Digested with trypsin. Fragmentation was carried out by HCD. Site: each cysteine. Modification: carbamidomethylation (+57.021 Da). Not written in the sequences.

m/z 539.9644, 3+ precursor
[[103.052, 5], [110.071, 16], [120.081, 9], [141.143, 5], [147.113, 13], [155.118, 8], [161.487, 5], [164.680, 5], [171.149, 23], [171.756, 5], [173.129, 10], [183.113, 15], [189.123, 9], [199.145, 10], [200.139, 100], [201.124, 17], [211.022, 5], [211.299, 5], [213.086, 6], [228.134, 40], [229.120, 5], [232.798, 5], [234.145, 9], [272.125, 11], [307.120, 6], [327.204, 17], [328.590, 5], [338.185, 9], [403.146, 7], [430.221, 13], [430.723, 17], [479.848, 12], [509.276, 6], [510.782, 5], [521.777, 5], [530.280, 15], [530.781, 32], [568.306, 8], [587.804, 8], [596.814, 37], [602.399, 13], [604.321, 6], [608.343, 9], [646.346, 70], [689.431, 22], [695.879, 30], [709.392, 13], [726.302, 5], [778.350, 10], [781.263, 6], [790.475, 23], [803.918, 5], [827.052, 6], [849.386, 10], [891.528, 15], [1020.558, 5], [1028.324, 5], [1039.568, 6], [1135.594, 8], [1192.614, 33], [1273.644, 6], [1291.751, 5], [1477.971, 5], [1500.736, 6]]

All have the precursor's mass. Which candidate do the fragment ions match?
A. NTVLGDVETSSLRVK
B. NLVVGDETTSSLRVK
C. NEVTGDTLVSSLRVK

Candidate B. Matched b and y ions stand at 4 for A, 15 for B and 3 for C.

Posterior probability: 99%
Fragment assignments: 147.113 y1, 171.149 internal-VV-CO, 173.129 internal-SL-CO, 183.113 internal-SL-H2O, 199.145 internal-VV, 200.139 a2, 201.124 internal-SL, 228.134 b2, 272.125 internal-VGD, 327.204 b3, 403.146 internal-GDET, 510.782 y9++, 568.306 y10++, 587.804 y11-H2O++, 596.814 y11++, 602.399 y5, 646.346 y12++, 689.431 y6, 695.879 y13++, 790.475 y7, 891.528 y8, 1020.558 y9, 1135.594 y10, 1192.614 y11